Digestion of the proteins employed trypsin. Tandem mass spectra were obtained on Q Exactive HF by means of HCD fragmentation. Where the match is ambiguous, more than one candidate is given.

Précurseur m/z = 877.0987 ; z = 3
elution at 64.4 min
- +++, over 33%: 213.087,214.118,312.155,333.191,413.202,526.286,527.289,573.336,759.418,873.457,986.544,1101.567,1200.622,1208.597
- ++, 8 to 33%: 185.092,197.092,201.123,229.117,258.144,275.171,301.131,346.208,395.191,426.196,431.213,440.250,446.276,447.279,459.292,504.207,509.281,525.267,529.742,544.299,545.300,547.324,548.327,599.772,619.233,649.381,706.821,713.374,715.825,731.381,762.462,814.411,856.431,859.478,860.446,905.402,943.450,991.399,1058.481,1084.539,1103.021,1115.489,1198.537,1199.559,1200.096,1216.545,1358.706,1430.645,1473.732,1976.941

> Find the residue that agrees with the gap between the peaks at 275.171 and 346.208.
The residue matching the gap of 71.037 is alanine (A), residue mass 71.037.

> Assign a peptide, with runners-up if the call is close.
- VNPDVKPNYEDGTVDINWNLAQK: 0.99

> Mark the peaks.
internal-PD-CO: 185.092
b2-NH3: 197.092
internal-TV: 201.123
internal-PD: 213.087
b2: 214.118
internal-DI: 229.117
y2-NH3: 258.144
y2: 275.171
internal-NW: 301.131
internal-PDV: 312.155
y3: 346.208
b4: 426.196
internal-PDVK: 440.250
y4: 459.292
internal-PNYE: 504.207
b5: 525.267
y5: 573.336
internal-PNYED: 619.233
b13-NH3++: 706.821
y6: 759.418
y7-NH3: 856.431
y7: 873.457
y8: 986.544
y9-NH3: 1084.539
y9: 1101.567
y21++: 1208.597
y12: 1358.706
y13: 1473.732
y17: 1976.941

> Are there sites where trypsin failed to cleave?
It has none.